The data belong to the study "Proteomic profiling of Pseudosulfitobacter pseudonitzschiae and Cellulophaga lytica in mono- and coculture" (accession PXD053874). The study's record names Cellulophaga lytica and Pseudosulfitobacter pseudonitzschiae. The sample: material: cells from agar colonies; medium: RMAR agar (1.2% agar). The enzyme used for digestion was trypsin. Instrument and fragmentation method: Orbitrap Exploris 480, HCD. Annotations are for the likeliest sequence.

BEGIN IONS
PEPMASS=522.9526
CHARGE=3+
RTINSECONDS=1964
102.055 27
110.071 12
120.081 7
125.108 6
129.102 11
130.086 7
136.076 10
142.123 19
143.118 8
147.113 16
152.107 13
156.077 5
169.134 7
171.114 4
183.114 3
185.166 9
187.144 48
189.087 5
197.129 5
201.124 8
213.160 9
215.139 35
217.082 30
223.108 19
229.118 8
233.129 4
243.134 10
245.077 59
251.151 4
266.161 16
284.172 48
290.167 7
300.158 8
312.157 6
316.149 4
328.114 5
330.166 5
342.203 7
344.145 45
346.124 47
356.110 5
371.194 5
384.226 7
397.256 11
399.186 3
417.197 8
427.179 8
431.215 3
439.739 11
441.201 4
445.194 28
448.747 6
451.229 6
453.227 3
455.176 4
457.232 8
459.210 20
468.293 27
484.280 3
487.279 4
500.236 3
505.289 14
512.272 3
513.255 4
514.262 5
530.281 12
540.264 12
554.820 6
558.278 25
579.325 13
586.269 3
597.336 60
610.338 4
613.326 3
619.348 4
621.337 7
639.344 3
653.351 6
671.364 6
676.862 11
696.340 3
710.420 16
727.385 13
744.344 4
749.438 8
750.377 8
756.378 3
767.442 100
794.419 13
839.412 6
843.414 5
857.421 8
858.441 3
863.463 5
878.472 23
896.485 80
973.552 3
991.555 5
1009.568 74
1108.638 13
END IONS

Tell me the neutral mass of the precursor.
1565.836 Da, obtained as 3 × (m/z − 1.00728).

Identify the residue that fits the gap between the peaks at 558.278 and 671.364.
With a residue mass of 113.084, leucine or isoleucine (L/I) matches the gap of 113.086.

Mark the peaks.
  147.113 y1 +K
  284.172 y2 +H
  397.256 y3 +I
  468.293 y4 +A
  597.336 y5 +E
  710.420 y6 +I
  767.442 y7 +G
  384.226 y7(2+)
  896.485 y8 +E
  448.747 y8(2+)
  1009.568 y9 +L
  505.289 y9(2+)
  1108.638 y10 +V
  554.820 y10(2+)
  619.348 y11(2+) +E
  676.862 y12(2+) +D
  727.385 y13(2+) +T
  215.139 b2 +LT
  330.166 b3 +D
  459.210 b4 +E
  558.278 b5 +V
  671.364 b6 +L
  857.421 b8 +EG
  129.102 y1-18
  130.086 y1-17
  266.161 y2-18
  579.325 y5-18
  290.167 y5-18(2+)
  749.438 y7-18
  878.472 y8-18
  439.739 y8-18(2+)
  991.555 y9-18
  610.338 y11-18(2+)
  197.129 b2-18
  312.157 b3-18
  441.201 b4-18
  540.264 b5-18
  653.351 b6-18
  839.412 b8-18
  187.144 a2
  431.215 a4
  530.281 a5
  143.118 internal-GI-28
  171.114 internal-GI
  185.166 internal-VL-28
  189.087 internal-TD-28
  201.124 internal-EV-28
  213.160 internal-VL
  217.082 internal-TD
  229.118 internal-EV
  243.134 internal-LE
  245.077 internal-DE
  251.151 internal-IH
  300.158 internal-LEG
  328.114 internal-TDE-18
  342.203 internal-EVL
  344.145 internal-DEV
  346.124 internal-TDE
  371.194 internal-GIEA
  445.194 internal-TDEV
  451.229 internal-EAIH
  457.232 internal-DEVL
  102.055 imm. E
  110.071 imm. H

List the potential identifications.
LTDEVLEGIEAIHK
Conf.: high
Not ruled out: none in contention

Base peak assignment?
The ion y7 accounts for m/z 767.442: the last 7 residues (GIEAIHK), charge 1+.